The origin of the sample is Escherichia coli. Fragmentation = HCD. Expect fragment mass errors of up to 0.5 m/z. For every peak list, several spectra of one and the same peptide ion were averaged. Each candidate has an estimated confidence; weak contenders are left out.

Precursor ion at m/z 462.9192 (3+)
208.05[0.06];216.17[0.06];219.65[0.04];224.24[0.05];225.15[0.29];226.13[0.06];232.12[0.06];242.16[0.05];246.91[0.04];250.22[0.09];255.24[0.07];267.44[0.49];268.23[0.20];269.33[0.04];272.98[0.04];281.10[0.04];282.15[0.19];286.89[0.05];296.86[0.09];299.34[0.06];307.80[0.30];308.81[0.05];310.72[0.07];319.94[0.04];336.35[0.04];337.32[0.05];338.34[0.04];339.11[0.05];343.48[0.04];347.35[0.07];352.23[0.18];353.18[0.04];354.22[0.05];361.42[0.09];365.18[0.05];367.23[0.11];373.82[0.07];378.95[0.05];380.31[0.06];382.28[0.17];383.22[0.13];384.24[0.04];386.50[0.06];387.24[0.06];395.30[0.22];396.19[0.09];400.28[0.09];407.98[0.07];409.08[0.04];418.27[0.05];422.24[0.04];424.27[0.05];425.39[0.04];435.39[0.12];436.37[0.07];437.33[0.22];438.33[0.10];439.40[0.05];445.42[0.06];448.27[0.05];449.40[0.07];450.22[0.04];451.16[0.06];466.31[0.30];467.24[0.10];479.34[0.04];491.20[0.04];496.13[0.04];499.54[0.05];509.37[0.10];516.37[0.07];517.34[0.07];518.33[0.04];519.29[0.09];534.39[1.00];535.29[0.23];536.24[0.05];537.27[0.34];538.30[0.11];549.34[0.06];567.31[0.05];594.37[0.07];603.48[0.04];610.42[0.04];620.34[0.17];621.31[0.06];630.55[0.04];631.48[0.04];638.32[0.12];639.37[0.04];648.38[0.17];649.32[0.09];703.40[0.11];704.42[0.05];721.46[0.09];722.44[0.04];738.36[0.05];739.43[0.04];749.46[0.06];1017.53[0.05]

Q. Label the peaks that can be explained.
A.
- 380.31: y3 +L(+6)NK
- 437.33: y4 +G
- 534.39: y5 +P
- 648.38: y6 +N
- 749.46: y7 +T
- 225.15: b2 +SH
- 282.15: b3 +G
- 395.30: b4 +I
- 466.31: b5 +A
- 537.27: b6 +A
- 638.32: b7 +T
- 516.37: y5-H2O
- 448.27: b5-H2O
- 519.29: b6-H2O
- 620.34: b7-H2O
- 361.42: b8-H2O++
- 367.23: a4
- 509.37: a6
- 467.24: b5 iso1
- 535.29: y5 iso1
- 538.30: b6 iso1
- 621.31: b7-H2O iso1
- 639.37: b7 iso1
- 649.32: y6 iso1

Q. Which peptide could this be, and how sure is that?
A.
- SHGIAATTNPGL(+6)NK 0.99